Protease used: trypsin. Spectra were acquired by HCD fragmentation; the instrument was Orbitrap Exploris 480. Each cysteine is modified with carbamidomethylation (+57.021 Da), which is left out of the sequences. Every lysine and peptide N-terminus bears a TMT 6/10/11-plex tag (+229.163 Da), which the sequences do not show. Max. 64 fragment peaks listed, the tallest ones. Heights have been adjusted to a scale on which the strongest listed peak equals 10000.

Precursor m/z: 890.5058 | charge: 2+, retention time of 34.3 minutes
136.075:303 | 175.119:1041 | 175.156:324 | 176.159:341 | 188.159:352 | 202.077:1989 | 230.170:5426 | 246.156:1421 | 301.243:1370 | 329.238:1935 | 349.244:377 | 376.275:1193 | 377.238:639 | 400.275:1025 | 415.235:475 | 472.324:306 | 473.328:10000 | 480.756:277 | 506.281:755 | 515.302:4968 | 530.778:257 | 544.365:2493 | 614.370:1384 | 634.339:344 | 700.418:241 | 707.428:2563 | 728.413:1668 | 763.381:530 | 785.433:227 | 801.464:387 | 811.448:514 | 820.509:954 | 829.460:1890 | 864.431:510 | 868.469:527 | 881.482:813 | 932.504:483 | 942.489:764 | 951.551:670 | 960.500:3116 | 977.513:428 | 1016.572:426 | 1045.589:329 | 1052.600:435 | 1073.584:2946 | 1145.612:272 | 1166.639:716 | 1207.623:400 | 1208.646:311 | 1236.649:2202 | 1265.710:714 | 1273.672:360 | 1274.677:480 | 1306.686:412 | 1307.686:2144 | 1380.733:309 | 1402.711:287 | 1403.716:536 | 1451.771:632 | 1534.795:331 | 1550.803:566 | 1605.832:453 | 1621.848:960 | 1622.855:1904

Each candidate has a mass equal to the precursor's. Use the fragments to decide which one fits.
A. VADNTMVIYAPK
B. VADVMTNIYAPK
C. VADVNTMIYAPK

(C)
The counts of b and y ions that match are 15 for A, 17 for B and 21 for C.

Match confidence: 0.99
Fragment ions: y1+ (376.275); y2+ (473.328); y3+ (544.365); y4+ (707.428); y5+ (820.509); y6+ (951.551); y7+ (1052.600); y8+ (1166.639); y9+ (1265.710); y10+ (1380.733); y11+ (1451.771); b1+ (329.238); b2+ (400.275); b3+ (515.302); b4+ (614.370); b5+ (728.413); b6+ (829.460); b7+ (960.500); b8+ (1073.584); b9+ (1236.649); b10+ (1307.686); b6-H2O+ (811.448); b7-H2O+ (942.489); a1+ (301.243); a5+ (700.418); a6+ (801.464); a7+ (932.504); a8+ (1045.589); a9+ (1208.646); immonium Y (136.075); intact tag (230.170)